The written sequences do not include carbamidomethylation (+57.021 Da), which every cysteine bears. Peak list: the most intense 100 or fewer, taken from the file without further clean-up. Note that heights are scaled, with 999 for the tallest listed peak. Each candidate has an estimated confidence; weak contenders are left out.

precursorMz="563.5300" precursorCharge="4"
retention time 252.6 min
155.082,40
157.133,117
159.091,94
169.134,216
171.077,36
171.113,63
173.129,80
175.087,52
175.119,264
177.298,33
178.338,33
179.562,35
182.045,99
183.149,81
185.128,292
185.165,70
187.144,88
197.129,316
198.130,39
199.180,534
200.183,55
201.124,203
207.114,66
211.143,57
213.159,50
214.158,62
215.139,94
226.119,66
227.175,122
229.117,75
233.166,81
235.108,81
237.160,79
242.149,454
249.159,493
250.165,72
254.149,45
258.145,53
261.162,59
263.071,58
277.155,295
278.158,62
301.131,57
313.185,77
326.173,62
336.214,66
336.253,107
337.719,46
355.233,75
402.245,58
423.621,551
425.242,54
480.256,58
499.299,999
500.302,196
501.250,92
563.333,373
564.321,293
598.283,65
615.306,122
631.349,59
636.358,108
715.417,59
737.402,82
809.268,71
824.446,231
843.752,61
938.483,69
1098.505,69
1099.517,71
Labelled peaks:
175.119,y1 +R
402.245,y3 +QV
499.299,y4 +P
636.358,y5 +H
737.402,y6 +T
824.446,y7 +S
938.483,y8 +N
1098.505,y9 +C
242.149,b3 +GAL
355.233,b4 +I
214.158,a3
500.302,y4 isotope
1099.517,y9 isotope
Possible peptides:
#1 GALIYLLDM[Oxidation]FCNSTHPQVR: 0.99
Elemental formula: C99H155N27O29S2
Theoretical neutral mass: 2250.0925 Da
Error: -0.7 ppm
Share of listed intensity explained: 29%
Cleavages seen: 10 of 18
Species: Homo sapiens
Order taken from the database: G1-L3, Y5-F10, Q17-V18

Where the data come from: Origin (species): Homo sapiens. Recorded for this sample: material: eutopic endometrial stromal cells; clinical group: control (no endometriosis); method: SILAC spike-in standard, Q Exactive LC-MS/MS. Protein cleavage by trypsin. Fragment ions were generated by HCD.